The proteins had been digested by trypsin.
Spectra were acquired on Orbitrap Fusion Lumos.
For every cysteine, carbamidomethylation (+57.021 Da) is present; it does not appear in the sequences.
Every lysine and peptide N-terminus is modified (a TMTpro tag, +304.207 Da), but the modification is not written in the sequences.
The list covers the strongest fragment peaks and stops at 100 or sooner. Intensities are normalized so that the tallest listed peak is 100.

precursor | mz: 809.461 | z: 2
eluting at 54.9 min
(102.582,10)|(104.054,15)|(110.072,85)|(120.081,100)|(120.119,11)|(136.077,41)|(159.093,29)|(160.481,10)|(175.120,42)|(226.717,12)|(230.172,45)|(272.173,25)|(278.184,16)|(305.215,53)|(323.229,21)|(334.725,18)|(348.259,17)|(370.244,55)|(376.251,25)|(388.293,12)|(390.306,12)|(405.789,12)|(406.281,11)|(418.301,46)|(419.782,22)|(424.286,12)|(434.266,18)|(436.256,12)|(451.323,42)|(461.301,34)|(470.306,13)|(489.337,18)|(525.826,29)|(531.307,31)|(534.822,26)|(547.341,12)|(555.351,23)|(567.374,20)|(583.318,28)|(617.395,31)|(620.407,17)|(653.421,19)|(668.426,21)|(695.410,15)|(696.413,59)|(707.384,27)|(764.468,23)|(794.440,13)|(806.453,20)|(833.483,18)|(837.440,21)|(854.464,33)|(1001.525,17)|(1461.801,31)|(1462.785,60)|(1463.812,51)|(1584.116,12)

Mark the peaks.
| m/z | ion |
|---|---|
| 175.120 | y(1) +R |
| 531.307 | y(4) +GWL |
| 854.464 | y(7) +PPE |
| 1001.525 | y(8) +F |
| 376.251 | b(1) +A |
| 489.337 | b(2) +L |
| 617.395 | b(3) +Q |
| 764.468 | b(4) +F |
| 837.440 | y(7)-17 |
| 348.259 | a(1) |
| 120.081 | imm(F) |
| 159.093 | imm(W) |
| 305.215 | cleaved tag |

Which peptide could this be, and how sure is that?
ALQFPPEGWLR, 0.99